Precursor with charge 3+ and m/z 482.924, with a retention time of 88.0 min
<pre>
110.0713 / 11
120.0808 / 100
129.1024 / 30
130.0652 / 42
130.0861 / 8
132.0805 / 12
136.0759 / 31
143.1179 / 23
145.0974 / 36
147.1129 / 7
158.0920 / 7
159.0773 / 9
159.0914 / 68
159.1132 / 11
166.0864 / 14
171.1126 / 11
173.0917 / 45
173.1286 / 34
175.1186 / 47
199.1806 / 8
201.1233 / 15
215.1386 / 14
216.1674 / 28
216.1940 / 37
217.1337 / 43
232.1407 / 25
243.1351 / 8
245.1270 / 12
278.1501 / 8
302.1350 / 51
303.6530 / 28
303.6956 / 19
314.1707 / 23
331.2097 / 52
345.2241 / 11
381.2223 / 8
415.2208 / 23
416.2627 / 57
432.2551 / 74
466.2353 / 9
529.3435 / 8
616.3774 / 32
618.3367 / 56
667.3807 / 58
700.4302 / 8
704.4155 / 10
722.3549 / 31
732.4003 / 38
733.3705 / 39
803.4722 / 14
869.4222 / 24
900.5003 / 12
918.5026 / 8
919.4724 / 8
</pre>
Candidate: TAEILSVDWTVGR (secure)
Modifications: none
Chemical formula: C64H103N17O21
Matched intensity: 38%
Cleavages seen: 10 of 12
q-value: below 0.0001
Source protein: DNA ligase (ligA, Q8DT49)
Organism: Streptococcus mutans
Observed mass: 1445.750 Da
Stretches of unproven order: T1-A2, S6-V7
Labelled peaks: a2 at 145.10, y1-NH3 at 158.09, imm(W) at 159.09, b2 at 173.09, y1 at 175.12, y2 at 232.14, b3 at 302.14, int. AEI at 314.17, y3 at 331.21, b4 at 415.22, y4 at 432.26, y5 at 618.34, y6 at 733.37, y8 at 919.47

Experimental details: The sample was sourced from Streptococcus mutans serotype C. Sample details: material: cytoplasmic membrane; medium: Terleckyj defined medium; genotype: wild type. The proteins underwent trypsin digestion. The mass spectrometer used for acquisition was Q Exactive HF.